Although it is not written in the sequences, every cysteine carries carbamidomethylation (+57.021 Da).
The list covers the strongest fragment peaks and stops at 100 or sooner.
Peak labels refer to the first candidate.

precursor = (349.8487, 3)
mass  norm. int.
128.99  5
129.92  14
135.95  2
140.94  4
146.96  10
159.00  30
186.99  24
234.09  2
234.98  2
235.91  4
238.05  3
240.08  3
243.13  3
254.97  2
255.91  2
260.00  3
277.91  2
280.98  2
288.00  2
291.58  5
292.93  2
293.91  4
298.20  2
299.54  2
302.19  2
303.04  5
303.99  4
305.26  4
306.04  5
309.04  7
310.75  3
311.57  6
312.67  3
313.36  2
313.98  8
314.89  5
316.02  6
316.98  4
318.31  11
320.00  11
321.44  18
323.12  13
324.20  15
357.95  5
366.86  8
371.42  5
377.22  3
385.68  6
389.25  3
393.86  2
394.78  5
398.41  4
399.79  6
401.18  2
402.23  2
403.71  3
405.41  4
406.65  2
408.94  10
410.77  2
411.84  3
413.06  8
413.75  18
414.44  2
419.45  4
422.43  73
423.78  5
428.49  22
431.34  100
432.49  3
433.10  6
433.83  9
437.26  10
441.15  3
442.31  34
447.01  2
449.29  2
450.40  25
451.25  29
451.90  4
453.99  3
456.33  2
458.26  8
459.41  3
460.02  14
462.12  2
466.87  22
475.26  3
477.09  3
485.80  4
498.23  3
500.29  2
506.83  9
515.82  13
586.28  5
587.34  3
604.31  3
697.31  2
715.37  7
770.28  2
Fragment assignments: 146.96 [y1 +Q]; 389.25 [y3 +EL]; 604.31 [y5 +SK]; 366.86 [y6++ +K]; 431.34 [y7++ +E]; 466.87 [y8++ +A]; 186.99 [b2 +DA]; 316.02 [b3 +E]; 451.25 [b8++]; 422.43 [y7-H2O++]; 321.44 [b6-H2O++]; 442.31 [b8-H2O++]; 159.00 [a2]
Candidate: DAEKSKELQ
Est. probability: 0.99
Precursor mass error: -0.1 ppm
Matched intensity: 44%
Protein match: Heat shock protein sti1 homolog (sti1, Q9USI5)
Position in protein: 380-388
Taxon: Schizosaccharomyces pombe
Stretches of unproven order: S5-K6, E7-L8

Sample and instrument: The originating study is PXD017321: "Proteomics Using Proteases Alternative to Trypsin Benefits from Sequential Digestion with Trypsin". Derived from Schizosaccharomyces pombe OY26. The sample: strain: oy26; material: whole cell lysate; extract: in-gel digest with AspN. Enzymatic digestion was performed using Asp-N. MS/MS on LTQ Orbitrap Elite, fragmentation by CID. MS2 resolution: low (0.5 m/z tolerance).